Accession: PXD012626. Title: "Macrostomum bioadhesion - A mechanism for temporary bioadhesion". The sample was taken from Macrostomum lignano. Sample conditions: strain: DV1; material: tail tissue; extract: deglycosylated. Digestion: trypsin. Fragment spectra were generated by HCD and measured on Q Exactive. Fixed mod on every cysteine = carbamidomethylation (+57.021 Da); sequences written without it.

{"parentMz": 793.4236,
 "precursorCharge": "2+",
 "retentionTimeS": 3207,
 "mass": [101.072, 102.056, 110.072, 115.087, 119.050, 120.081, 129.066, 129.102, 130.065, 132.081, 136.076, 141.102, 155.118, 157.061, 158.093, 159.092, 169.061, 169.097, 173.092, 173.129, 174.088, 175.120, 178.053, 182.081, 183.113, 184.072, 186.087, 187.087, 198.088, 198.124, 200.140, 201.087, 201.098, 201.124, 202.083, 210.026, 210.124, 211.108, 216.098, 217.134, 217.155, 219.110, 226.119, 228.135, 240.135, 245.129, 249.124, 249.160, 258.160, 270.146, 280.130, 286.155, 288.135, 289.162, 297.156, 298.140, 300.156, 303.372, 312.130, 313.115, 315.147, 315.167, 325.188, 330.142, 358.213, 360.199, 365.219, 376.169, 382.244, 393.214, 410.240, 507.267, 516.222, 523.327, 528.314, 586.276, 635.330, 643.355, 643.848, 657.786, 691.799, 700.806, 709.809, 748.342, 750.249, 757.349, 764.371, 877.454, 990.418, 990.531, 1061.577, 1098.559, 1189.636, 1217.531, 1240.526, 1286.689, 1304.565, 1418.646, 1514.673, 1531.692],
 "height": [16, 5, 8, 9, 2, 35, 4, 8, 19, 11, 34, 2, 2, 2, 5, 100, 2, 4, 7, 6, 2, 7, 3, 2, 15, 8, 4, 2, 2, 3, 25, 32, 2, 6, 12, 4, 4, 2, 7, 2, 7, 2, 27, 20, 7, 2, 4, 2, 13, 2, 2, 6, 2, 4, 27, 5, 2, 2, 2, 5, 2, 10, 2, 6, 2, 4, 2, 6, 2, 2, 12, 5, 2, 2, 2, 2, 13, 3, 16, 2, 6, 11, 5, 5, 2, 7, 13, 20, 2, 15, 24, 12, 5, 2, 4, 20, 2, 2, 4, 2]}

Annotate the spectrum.
175.120 y1 +R, 289.162 y3 +GG, 360.199 y4 +A, 507.267 y5 +F, 635.330 y6 +Q, 764.371 y7 +E, 877.454 y8 +L, 990.531 y9 +L, 1061.577 y10 +A, 1189.636 y11 +Q, 1286.689 y12 +P, 643.848 y12 2+, 201.087 b2 +AE, 300.156 b3 +V, 158.093 y1-NH3, 173.092 a2, 186.087 int AGG, 297.156 int PQA, 325.188 int VPQ, 410.240 int PQAL, 523.327 int PQALL, 101.072 imm(Q), 102.056 imm(E), 120.081 imm(F)

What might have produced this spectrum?
1. AEVPQALLEQFAGGR - 99%

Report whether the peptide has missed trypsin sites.
Zero missed sites.

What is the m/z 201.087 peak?
m/z 201.087: b2, the first 2 residues (AE), charge 1+.

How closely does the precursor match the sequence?
Using the theoretical m/z of 793.4203, one obtains an error of +4.2 ppm.